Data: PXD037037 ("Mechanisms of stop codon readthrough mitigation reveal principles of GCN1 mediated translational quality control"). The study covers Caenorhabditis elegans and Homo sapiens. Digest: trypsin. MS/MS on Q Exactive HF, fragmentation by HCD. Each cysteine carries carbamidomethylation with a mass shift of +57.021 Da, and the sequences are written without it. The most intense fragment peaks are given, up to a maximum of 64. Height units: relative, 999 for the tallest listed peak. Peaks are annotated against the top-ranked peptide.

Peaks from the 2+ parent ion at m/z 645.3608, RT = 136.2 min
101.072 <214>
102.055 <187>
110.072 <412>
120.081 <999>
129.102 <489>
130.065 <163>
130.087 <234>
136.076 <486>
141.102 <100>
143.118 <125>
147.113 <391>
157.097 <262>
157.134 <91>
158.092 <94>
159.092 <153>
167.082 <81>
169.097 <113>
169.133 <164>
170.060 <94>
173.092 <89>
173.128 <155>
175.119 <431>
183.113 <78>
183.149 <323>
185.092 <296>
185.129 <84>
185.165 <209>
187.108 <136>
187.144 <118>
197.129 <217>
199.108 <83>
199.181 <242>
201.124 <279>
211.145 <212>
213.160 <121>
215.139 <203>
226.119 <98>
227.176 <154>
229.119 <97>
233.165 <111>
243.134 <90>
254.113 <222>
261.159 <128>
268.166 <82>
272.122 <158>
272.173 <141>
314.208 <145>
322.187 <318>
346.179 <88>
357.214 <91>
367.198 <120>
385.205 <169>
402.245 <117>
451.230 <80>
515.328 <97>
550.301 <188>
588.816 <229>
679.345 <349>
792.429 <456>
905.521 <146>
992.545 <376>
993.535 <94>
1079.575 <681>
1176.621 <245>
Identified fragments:
y1+ +R: 175.12
y2+ +F: 322.19
y3+ +E: 451.23
y4+ +V: 550.30
y5+ +E: 679.35
y6+ +L: 792.43
y7+ +L: 905.52
y8+ +S: 992.55
y9+ +S: 1079.58
y10+ +P: 1176.62
y10++: 588.82
b2+ +IP: 211.15
b4+ +SS: 385.21
y1-NH3+: 158.09
b4-H2O+: 367.20
a2+: 183.15
a4+: 357.21
internal-PS-CO: 157.10
internal-PS-H2O: 167.08
internal-SL-CO: 173.13
internal-SL-H2O: 183.11
internal-PS: 185.09
internal-LL-CO: 199.18
internal-SL: 201.12
internal-LE-CO: 215.14
internal-LL: 227.18
internal-EV: 229.12
internal-LE: 243.13
internal-SLL: 314.21
immonium E: 102.06
immonium F: 120.08
Sequence: IPSSLLEVEFR
ID confidence: 99%
Mods: none
Calculated mass: 1288.7027 Da
Mass error: +3.4 ppm
Matched intensity: 58%
Cleavages seen: 10 of 10
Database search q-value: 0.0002
Source protein: Phosphoacetylglucosamine mutase (pgm-3, Q19680)
Protein positions: 238-248